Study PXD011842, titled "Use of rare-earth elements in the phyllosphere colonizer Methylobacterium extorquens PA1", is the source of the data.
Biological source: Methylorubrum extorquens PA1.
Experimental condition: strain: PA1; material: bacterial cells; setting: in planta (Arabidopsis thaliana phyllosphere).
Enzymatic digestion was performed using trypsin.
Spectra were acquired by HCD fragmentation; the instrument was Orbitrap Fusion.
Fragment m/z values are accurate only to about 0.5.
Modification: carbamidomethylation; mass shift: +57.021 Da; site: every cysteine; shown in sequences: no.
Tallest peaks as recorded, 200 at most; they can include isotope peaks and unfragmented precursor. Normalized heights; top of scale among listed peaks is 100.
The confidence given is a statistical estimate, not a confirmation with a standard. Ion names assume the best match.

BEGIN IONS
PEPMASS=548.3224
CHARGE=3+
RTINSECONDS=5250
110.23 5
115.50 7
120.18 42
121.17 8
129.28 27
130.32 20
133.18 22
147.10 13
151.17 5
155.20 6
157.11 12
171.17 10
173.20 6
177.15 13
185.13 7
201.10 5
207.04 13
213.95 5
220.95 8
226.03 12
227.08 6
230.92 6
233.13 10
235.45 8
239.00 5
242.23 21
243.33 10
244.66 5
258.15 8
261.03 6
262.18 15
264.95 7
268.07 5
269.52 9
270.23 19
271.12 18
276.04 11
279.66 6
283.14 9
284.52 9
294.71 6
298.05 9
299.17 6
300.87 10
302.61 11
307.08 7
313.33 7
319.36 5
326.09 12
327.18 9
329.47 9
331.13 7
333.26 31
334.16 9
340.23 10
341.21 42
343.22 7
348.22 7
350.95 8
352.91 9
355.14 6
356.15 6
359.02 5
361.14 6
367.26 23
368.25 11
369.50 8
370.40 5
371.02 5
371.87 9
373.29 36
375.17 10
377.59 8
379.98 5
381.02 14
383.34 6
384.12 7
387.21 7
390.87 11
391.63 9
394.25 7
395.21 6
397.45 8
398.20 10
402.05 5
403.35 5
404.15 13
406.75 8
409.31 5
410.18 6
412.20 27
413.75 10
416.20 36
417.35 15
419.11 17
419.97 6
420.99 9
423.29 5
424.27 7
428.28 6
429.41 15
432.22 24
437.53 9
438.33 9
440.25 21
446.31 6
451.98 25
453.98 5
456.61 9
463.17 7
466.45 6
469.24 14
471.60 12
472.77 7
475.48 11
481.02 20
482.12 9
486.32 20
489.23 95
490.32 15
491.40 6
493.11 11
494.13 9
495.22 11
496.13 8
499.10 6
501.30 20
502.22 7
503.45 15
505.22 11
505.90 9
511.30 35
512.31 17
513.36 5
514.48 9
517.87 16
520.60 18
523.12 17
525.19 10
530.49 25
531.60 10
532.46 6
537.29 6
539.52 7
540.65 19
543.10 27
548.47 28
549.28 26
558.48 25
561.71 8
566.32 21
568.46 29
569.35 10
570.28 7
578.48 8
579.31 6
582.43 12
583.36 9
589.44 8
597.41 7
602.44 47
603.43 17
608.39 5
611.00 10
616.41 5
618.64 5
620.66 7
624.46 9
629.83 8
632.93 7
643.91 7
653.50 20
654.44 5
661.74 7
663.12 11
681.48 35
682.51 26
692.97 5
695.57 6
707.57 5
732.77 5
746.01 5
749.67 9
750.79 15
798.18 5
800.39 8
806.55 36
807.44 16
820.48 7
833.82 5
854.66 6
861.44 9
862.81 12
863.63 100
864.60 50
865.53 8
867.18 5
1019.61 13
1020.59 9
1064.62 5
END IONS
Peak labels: 147.10 y1 +K, 276.04 y2 +E, 333.26 y3 +G, 489.23 y5 +GV, 602.44 y6 +L, 806.55 y8 +GF, 863.63 y9 +G, 1019.61 y11 +GV, 242.23 b2 +IQ, 313.33 b3 +A, 412.20 b4 +V, 511.30 b5 +V, 624.46 b6 +I, 681.48 b7 +G, 390.87 b8++ +V, 432.22 y4 or y9++, 120.18 immonium F, 490.32 y5 M+1, 603.43 y6 M+1, 807.44 y8 M+1, 864.60 y9 M+1, 1020.59 y11 M+1
Best candidate: IQAVVIGVGGFLGVGEK
Probability correct: 99%
Close rivals: none
Molecular formula: C76H127N19O21
Theoretical neutral mass: 1641.9454 Da
Share of listed intensity explained: 26%
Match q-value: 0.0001